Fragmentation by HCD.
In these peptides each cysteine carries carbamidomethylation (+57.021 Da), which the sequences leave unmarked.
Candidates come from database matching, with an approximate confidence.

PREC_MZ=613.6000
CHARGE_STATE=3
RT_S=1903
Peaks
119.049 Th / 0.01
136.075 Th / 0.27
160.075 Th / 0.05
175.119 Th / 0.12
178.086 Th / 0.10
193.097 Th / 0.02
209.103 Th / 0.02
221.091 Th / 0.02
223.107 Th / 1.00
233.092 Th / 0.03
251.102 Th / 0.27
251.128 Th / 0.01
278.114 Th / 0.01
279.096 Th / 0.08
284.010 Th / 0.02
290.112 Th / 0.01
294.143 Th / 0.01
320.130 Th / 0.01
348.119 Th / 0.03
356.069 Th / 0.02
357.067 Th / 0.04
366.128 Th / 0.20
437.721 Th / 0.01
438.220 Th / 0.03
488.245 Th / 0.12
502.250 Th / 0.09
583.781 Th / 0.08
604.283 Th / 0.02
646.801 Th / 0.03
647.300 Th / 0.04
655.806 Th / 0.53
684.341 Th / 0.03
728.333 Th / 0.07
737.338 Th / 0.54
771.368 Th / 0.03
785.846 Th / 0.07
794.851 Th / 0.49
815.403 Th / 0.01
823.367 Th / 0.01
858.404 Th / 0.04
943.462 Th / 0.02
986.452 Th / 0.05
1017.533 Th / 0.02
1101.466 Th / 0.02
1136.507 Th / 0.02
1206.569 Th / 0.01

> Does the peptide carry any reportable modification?
The answer is no.

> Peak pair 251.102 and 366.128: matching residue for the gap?
The gap comes to 115.026. The residue that fits is aspartate (D), residue mass 115.027.

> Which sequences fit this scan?
SYDYSGYGASSGRPSER
Confidence: 0.99
Alternative assignments: none close

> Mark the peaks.
136.075 [Imm-Y], 175.119 [y(1)], 193.097 [internal GY-CO], 221.091 [internal GY], 223.107 [a(2)], 233.092 [b(2)-H2O], 251.102 [b(2)], 278.114 [internal GYG], 279.096 [internal YD], 348.119 [b(3)-H2O], 366.128 [b(3)], 438.220 [y(8)++], 488.245 [y(4)], 502.250 [y(10)++], 583.781 [y(11)++], 646.801 [y(13)-H2O++], 647.300 [y(13)-H2O++ 13C], 655.806 [y(13)++], 684.341 [y(6)-NH3], 728.333 [y(14)-H2O++], 737.338 [y(14)++], 771.368 [y(7)-NH3], 785.846 [y(15)-H2O++], 794.851 [y(15)++], 858.404 [y(8)-NH3]

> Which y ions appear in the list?
y1, y4, y8, y10, y11, y13, y14 and y15.